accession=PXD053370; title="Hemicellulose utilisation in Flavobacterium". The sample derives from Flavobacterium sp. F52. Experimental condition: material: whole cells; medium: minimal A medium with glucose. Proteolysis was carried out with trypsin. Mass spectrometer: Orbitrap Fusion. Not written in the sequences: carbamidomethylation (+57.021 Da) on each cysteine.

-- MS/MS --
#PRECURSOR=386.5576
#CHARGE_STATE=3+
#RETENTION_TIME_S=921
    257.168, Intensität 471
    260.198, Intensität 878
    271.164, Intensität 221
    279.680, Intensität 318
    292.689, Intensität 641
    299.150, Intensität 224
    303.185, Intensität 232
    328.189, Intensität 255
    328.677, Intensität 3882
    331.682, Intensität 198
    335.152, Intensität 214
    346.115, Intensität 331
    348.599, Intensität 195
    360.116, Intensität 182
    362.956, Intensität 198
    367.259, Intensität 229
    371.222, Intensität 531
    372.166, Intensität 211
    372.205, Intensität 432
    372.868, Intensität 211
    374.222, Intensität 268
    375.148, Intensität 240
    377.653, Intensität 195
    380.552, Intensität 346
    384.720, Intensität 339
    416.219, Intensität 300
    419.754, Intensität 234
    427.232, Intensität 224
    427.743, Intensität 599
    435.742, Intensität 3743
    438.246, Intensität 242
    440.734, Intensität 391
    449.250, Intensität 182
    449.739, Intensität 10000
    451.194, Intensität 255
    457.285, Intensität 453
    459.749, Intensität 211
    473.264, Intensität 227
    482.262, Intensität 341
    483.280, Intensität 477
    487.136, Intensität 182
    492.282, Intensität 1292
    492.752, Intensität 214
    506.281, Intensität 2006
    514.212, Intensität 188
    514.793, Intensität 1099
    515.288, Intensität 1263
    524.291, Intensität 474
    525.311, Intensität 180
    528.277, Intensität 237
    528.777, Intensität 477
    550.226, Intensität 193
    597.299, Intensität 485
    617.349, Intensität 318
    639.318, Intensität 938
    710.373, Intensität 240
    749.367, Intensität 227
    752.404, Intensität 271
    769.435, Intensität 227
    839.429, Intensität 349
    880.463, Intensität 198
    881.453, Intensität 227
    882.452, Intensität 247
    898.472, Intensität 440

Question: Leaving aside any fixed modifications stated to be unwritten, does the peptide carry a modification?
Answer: No reportable modification.

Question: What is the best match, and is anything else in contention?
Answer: RRVEDIELK (0.95)

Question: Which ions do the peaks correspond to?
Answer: y2 260.198, b4^2 271.164, b5^2 328.677, precursor-18^3 380.552, b7-18^2 440.734, b7^2 449.739, y8-18^2 492.282, b8^2 506.281, b4-17 524.291, y5 617.349, b5-17 639.318, b6-17 752.404, b6 769.435, b7-18 880.463, b7-17 881.453, b7-17 13C 882.452, b7 898.472

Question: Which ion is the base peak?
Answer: Ion: b7^2. m/z: 449.739. Corresponds to the first 7 residues (RRVEDIE), charge 2+.

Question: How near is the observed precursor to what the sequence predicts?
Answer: The calculated m/z equals 386.5594; accordingly, the error equals -4.7 ppm.